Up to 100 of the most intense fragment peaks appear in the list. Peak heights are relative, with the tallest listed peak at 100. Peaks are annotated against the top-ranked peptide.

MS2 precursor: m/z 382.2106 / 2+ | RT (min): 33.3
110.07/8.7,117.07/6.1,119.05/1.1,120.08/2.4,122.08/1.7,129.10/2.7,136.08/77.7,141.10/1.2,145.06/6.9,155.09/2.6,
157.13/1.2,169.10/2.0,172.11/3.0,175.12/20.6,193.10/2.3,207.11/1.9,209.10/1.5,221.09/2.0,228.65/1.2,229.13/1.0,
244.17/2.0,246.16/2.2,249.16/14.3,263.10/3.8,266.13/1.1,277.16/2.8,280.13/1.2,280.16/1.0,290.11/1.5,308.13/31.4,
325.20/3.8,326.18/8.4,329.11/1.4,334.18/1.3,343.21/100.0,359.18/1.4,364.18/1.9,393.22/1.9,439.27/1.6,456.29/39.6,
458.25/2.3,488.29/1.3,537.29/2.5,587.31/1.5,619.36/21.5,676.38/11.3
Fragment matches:
175.12,y1 +R
246.16,y2 +A
343.21,y3 +P
456.29,y4 +I
228.65,y4++
619.36,y5 +Y
676.38,y6 +G
145.06,b2 +SG
308.13,b3 +Y
229.13,y2-NH3
325.20,y3-H2O
326.18,y3-NH3
439.27,y4-NH3
290.11,b3-H2O
117.07,a2
280.13,a3
141.10,int PA-CO
169.10,int PA
193.10,int GY-CO
221.09,int GY
249.16,int YI-CO
277.16,int YI
136.08,imm. Y
Possible identities:
1. SGYIPAR | 99%
Elemental formula: C34H54N10O10 | Theoretical neutral mass: 762.4024 Da | Bond coverage: 6 of 6 | From protein: Serine/threonine-protein kinase PLK1 (PLK1, P53350) | Protein positions: 307-313 | Taxon: Homo sapiens | Observed mass: 762.407 Da | Residues whose order the peaks leave open: none

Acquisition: The sample material stems from Homo sapiens. Fragmentation type: HCD.